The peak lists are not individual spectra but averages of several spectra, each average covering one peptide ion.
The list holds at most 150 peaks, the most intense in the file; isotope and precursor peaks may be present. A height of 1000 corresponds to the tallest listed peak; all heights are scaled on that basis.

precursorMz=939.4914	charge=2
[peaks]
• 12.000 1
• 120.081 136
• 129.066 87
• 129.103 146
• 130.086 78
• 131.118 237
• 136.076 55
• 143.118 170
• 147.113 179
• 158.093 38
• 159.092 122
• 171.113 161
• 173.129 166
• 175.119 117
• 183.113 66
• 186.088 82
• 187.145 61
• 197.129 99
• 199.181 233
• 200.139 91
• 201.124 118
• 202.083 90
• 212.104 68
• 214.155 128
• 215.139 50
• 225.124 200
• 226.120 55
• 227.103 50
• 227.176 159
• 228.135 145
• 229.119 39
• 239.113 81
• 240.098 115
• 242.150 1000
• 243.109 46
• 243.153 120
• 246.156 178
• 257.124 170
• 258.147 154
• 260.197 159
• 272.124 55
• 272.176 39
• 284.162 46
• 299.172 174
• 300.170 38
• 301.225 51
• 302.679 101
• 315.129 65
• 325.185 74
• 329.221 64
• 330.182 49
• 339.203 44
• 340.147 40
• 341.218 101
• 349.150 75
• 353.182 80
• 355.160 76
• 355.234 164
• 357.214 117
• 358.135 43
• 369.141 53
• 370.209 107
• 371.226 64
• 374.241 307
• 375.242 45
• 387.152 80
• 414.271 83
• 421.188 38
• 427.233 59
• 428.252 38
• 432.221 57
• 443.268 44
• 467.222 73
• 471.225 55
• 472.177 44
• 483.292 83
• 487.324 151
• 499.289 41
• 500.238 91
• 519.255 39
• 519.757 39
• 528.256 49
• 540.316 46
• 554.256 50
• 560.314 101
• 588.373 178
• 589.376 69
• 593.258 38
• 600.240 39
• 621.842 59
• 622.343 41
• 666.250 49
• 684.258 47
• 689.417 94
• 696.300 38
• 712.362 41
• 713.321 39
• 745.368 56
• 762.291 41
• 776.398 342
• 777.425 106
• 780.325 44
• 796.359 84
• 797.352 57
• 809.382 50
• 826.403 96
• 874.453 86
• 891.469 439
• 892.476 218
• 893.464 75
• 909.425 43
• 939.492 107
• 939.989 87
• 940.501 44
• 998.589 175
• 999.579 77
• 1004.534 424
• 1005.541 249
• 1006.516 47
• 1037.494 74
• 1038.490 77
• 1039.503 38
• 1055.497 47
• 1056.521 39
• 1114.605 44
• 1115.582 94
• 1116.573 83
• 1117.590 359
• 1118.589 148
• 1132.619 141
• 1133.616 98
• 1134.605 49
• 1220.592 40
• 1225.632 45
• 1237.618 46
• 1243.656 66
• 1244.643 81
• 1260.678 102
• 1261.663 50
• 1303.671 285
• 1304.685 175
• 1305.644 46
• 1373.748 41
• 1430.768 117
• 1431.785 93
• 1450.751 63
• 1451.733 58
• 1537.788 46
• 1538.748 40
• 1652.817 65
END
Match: LLNSFWLLDSEKGEAR (very strong)
Modified residues: none
Theoretical neutral mass: 1876.9683 Da
Bonds covered: 10 of 15
Protein: Autonomous glycyl radical cofactor (grcA, P68066)
Residues: 15-30
Taxon: Escherichia coli
What each peak is: [(175.119, "y1+"), (246.156, "y2+"), (432.221, "y4+"), (560.314, "y5+"), (776.398, "y7+"), (1117.590, "y10+"), (1303.671, "y11+"), (1450.751, "y12+"), (1537.788, "y13+"), (826.403, "y14++"), (227.176, "b2+"), (341.218, "b3+"), (428.252, "b4+"), (158.093, "y1-NH3+"), (199.181, "a2+"), (939.492, "parent++"), (349.150, "int(NSF)"), (421.188, "int(SFW)"), (120.081, "imm(F)"), (159.092, "imm(W)"), (939.989, "parent++ M+1"), (940.501, "parent++ M+2"), (1118.589, "y10+ M+1"), (1304.685, "y11+ M+1"), (1451.733, "y12+ M+1")]

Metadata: The material is from Escherichia coli. The fragmentation method was HCD.